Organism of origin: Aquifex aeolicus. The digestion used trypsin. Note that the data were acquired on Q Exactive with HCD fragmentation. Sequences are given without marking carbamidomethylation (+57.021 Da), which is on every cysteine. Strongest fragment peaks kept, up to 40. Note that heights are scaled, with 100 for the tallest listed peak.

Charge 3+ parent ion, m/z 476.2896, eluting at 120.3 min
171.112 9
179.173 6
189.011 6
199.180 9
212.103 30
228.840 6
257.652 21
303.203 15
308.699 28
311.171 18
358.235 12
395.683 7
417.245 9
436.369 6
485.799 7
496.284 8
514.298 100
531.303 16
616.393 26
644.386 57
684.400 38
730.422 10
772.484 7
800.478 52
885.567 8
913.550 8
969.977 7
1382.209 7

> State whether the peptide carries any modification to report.
The answer is no.

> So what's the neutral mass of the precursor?
Take the m/z, subtract 1.00728, multiply what remains by 3, and you get 1425.847 Da.

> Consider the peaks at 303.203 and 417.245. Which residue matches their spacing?
The spacing of 114.042 matches asparagine (N), whose residue mass is 114.043.

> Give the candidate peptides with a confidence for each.
GFRLGIVGLPNVGK
Confidence: very high
Close rivals: none close

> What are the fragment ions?
int(LG)	171.112
int(PN)	212.103
y5^2	257.652
y3	303.203
int(PNV)	311.171
y4	417.245
y5	514.298
b5	531.303
a6	616.393
b6	644.386
y7	684.400
a8	772.484
b8	800.478
a9	885.567
b9	913.550

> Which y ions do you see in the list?
y3, y4, y5 and y7.

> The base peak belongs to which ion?
The identity of the m/z 514.298 peak is y5: the last 5 residues (PNVGK), charge 1+.

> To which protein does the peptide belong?
Ribosome-binding ATPase YchF (ychF, O66865), residues 2 to 15.

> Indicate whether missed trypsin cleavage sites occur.
Missed after R3; count 1.